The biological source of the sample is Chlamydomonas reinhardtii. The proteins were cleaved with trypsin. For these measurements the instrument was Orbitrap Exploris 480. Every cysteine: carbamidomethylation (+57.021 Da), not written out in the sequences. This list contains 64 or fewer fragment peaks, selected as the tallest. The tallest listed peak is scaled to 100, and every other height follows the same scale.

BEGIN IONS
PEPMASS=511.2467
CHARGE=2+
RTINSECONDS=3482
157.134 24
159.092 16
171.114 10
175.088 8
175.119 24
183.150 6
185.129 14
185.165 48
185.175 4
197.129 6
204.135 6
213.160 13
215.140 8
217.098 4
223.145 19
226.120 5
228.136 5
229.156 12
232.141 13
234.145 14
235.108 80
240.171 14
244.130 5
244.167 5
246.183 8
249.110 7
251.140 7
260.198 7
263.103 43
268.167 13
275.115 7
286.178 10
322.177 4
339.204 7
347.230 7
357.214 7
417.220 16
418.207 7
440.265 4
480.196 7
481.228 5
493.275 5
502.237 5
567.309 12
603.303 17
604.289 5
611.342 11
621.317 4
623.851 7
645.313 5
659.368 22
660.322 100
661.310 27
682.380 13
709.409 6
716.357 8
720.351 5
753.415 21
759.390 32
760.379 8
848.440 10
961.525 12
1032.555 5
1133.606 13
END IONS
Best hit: DFVGWANGR
Match confidence: secure, 99%
Molecular formula: C46H64N14O13
Monoisotopic mass: 1020.4777 Da
Explained intensity: 39%
Cleavages seen: 6 of 8
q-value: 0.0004
Protein: Uncharacterized protein (CHLRE_14g610850v5, A0A2K3CXC0)
Location: 166-174
Order not shown by the fragments: D1-F2, A6-N7
Labelled peaks: imm W (159.09), y1 (175.12), y2 (232.14), a2 (235.11), b2 (263.10), y4 (417.22), prec-H2O²⁺ (502.24), y5 (603.30), y6 (660.32), y7 (759.39)